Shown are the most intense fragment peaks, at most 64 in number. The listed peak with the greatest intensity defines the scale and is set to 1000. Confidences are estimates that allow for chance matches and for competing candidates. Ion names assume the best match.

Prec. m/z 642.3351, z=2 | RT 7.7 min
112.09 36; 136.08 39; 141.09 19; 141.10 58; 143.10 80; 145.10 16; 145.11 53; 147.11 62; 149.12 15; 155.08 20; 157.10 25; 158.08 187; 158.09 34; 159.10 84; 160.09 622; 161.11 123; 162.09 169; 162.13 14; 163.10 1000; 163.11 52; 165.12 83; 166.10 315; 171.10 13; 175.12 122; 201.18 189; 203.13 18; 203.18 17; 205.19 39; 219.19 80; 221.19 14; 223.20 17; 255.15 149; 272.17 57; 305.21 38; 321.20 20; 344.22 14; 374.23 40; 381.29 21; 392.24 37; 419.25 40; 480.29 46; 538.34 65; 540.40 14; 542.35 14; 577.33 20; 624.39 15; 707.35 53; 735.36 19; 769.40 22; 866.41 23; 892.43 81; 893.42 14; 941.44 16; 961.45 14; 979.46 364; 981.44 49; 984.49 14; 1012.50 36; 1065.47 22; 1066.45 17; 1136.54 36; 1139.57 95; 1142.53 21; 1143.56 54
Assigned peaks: 175.12 [y1 +R]; 272.17 [y2 +P]; 707.35 [y7]; 892.43 [y9 +GQ]; 392.24 [b1 +[iTRAQ8plex]-S]; 577.33 [b3 +GQ]; 1012.50 [b8]; 158.09 [y1-NH3]; 255.15 [y2-NH3]; 112.09 [imm(R-NH3)]; 136.08 [imm(Y)]; 305.21 [tag ion]
Best candidate: [iTRAQ8plex]-SGQGYSGAPR
Certainty: 90%
Alternatives: none
Modifications: an iTRAQ 8-plex tag on the N-terminus
Molecular formula: C47[13C]7H86N17[15N]O18
Calculated mass: 1282.6573 Da
Share of listed intensity explained: 14%
Cleavages seen: 4 of 9
Order taken from the database: G2-Q3, G4-A8

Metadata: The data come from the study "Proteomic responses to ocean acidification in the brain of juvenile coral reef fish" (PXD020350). Species of origin: Acanthochromis polyacanthus. Experimental condition: material: whole brain; time: juvenile, 5 weeks old; extract: protein, tryptic peptides, SCX fractionated; mixed channels: control and elevated CO2 (short-term, long-term, inter-generational) for sensitive and tolerant parental phenotypes. Digested with trypsin. Data were collected on Q Exactive HF.